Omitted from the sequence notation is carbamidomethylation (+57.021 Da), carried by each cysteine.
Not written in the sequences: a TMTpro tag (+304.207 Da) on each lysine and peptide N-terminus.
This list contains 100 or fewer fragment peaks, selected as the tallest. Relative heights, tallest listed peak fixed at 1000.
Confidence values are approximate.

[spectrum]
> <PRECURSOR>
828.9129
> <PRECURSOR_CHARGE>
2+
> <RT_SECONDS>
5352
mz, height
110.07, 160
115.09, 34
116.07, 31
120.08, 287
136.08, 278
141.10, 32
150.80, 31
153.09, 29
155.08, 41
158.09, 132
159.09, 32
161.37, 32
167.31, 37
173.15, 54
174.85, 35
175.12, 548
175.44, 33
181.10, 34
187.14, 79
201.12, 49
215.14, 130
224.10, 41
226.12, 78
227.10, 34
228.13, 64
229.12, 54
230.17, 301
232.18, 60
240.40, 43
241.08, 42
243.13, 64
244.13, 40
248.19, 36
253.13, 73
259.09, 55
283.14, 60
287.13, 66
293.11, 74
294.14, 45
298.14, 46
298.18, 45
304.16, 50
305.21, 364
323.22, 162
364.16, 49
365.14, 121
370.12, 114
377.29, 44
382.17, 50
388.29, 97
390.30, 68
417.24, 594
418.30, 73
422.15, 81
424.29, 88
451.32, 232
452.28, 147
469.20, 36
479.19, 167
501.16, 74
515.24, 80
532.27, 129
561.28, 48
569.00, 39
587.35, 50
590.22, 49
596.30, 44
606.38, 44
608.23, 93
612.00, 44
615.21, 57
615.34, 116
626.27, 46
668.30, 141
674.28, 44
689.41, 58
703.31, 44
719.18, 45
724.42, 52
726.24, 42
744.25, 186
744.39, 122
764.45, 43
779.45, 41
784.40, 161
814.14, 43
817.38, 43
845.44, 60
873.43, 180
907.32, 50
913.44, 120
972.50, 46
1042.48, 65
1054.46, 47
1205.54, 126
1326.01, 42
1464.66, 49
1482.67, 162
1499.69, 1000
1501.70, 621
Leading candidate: FYEEVH(ox)DLER
Certainty: strong
Lower-ranked matches: none close
Modifications: oxidation on H6
Formula: C68[13C]7H110N16[15N]2O24
Monoisotopic mass: 1655.8116 Da
Precursor error: -0.2 ppm
Cleavages seen: 9 of 9
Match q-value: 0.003
Neutral mass: 1655.811 Da
Residues whose order the peaks leave open: none
Matched peaks: 110.07 immonium H | 120.08 immonium F | 136.08 immonium Y | 158.09 y1-17 | 175.12 y1 | 287.13 y2-17 | 304.16 y2 | 305.21 intact tag | 364.16 int(EVH(ox)-18) | 382.17 int(EVH(ox)) | 417.24 y3 | 422.15 int(YEE) | 424.29 a1 | 452.28 b1 | 515.24 y4-17 | 532.27 y4 | 587.35 a2 | 615.34 b2 | 668.30 y5-17 | 744.39 b3 | 784.40 y6 | 845.44 a4 | 873.43 b4 | 913.44 y7 | 972.50 b5 | 1042.48 y8 | 1205.54 y9

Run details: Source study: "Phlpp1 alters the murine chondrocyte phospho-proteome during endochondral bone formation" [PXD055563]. Sample source (organism): Mus musculus. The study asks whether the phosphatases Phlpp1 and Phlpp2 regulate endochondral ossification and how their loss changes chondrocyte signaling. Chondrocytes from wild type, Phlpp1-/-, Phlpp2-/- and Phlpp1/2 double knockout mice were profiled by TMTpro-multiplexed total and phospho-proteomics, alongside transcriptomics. Sample conditions: material: chondrocytes; extract: total protein (unenriched); fraction: 04. Protease for the digest: trypsin. The instrument used was Orbitrap Fusion Lumos.